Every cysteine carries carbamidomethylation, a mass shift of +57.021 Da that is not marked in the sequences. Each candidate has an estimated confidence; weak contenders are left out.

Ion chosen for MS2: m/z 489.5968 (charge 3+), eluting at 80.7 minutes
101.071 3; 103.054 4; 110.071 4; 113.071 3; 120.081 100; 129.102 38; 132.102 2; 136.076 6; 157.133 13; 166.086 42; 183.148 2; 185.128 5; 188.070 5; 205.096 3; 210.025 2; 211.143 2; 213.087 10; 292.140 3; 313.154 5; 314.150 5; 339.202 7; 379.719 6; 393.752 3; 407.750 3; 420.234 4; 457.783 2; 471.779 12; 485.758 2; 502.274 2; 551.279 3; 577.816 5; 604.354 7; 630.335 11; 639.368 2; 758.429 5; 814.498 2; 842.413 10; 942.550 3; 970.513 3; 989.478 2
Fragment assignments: 166.086 y1 +F, 313.154 y2 +F, 185.128 b2 +AI, 604.354 b6, 814.498 b8 +PL, 407.750 b8 2+, 942.550 b9 +Q, 471.779 b9 2+, 577.816 b11 2+ +PD, 157.133 a2, 183.148 internal-PL-CO, 211.143 internal-PL, 213.087 internal-PD, 292.140 internal-PGH, 339.202 internal-PLQ, 420.234 internal-KPGH, 502.274 internal-PGHPL, 551.279 internal-PLQPD, 630.335 internal-PGHPLQ, 101.071 imm. Q, 110.071 imm. H, 120.081 imm. F
What it could be: {"AIKPGHPLQPDFF": "99%"}
Formula: C71H103N17O17 | Error: -2.2 ppm | Matched intensity: 70% | Bonds covered: 6 of 12 | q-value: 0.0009 | Organism: Homo sapiens | Precursor neutral mass: 1465.769 Da

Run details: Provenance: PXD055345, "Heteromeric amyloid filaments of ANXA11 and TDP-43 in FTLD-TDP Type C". The specimen is from Homo sapiens. Recorded for this sample: material: prefrontal cortex, sarkosyl-insoluble filament extract; clinical group: FTLD-TDP type C; extract: sarkosyl-insoluble, chymotrypsin digest; fraction: 1. Cleavage enzyme: chymotrypsin. The measurements used Q Exactive Plus as the mass spectrometer and HCD for fragmentation.